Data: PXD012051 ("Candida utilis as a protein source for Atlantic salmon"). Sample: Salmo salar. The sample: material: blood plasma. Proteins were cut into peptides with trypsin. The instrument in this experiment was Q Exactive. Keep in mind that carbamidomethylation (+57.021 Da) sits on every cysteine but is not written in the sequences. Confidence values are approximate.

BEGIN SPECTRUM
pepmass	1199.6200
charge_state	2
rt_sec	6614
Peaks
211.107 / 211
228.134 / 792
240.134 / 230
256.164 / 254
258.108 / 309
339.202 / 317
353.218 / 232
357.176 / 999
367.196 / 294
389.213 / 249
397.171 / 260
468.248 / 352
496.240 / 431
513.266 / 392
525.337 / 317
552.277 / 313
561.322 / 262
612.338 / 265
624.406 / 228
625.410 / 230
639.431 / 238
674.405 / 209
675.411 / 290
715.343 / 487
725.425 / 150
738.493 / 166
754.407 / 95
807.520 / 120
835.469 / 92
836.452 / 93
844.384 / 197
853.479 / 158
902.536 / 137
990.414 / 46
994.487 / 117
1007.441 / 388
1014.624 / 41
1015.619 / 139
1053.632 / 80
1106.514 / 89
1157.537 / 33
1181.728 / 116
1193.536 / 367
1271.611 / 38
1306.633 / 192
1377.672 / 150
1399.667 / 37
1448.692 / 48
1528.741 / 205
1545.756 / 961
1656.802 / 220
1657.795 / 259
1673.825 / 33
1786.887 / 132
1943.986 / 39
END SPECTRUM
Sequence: VQEVGVLQPAAISVYEYYNQK (prob. 0.99)
Molecular formula: C110H168N26O34
Mass error: +1.6 ppm
Explained intensity: 71%
Backbone bonds with an ion: 16 of 20
Precursor neutral mass: 2397.225 Da
Residues whose order the peaks leave open: V1-Q2, V4-G5, N19-K21
Ions assigned:
389.21: y3
552.28: y4
715.34: y5
844.38: y6
1007.44: y7
1106.51: y8
1193.54: y9
1306.63: y10
1377.67: y11
1448.69: y12
1545.76: y13
1673.83: y14
1786.89: y15
228.13: b2
357.18: b3
513.27: b5
612.34: b6
725.43: b7
853.48: b8
990.41: y7-17
1528.74: y13-17
1656.80: y14-17
211.11: b2-17
496.24: b5-17
835.47: b8-18
836.45: b8-17
240.13: internal PAA
256.16: internal VGV
258.11: internal QE
339.20: internal LQP
353.22: internal PAAI
1657.80: y14-17 iso1